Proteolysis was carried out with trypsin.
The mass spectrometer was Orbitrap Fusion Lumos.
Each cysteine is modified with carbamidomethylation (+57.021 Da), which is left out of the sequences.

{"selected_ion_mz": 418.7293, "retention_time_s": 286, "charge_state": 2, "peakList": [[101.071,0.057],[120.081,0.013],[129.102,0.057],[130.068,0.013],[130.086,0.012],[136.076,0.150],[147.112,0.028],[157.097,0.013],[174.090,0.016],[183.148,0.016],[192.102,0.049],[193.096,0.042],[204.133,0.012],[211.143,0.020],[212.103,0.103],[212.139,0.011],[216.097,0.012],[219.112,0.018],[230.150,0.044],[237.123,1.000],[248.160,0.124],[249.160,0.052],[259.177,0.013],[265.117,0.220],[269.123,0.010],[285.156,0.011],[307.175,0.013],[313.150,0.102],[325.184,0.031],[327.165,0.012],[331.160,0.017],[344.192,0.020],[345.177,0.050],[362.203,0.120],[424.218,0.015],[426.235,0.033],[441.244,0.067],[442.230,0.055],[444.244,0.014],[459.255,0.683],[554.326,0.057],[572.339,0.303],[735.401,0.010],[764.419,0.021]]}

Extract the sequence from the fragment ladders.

The neutral mass of the precursor (m/z 418.7293, 2+) is 835.444 Da.

y series, reading in from the C-terminus, initial value water plus a proton (19.018):
y1 147.112: +128.094 = K
y2 248.160: +101.048 = T
y3 362.203: +114.043 = N
y4 459.255: +97.052 = P
y5 572.339: +113.084 = L/I
y6 735.401: +163.062 = Y
The last y ion falls 101.05 short of MH+, which corresponds to T

The matched peptide is TYIPNTK, calculated mass 835.444 Da. The steps do not tell L from I, so the letters chosen there are not shown by the ladders.

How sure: 0.99
Ions assigned: 147.112 y1, 248.160 y2, 362.203 y3, 459.255 y4, 572.339 y5, 735.401 y6, 265.117 b2, 129.102 y1-18, 130.086 y1-17, 230.150 y2-18, 344.192 y3-18, 345.177 y3-17, 441.244 y4-18, 442.230 y4-17, 554.326 y5-18, 237.123 a2, 183.148 internal-IP-28, 211.143 internal-IP, 212.103 internal-PN, 216.097 internal-NT, 313.150 internal-PNT, 325.184 internal-IPN, 426.235 internal-IPNT, 136.076 imm(Y)